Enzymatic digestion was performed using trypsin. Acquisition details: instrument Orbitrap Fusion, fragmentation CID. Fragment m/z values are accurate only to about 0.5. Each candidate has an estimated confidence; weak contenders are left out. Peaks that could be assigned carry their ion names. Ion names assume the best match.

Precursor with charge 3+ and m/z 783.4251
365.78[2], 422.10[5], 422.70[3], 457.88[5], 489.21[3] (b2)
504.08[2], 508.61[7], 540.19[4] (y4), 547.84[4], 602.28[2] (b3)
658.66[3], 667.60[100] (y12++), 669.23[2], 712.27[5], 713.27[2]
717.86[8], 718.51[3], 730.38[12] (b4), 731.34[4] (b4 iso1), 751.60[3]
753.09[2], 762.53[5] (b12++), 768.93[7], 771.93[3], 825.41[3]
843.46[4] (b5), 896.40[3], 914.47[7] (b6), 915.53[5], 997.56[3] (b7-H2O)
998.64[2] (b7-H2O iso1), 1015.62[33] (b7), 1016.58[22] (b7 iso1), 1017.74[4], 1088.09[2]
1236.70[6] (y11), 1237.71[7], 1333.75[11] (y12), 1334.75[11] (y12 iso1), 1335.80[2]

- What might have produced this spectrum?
  (tmt)-VC(cam)IQIATPPDQAITAHIDR [almost certain, 99%]

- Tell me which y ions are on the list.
  y4, y11 and y12.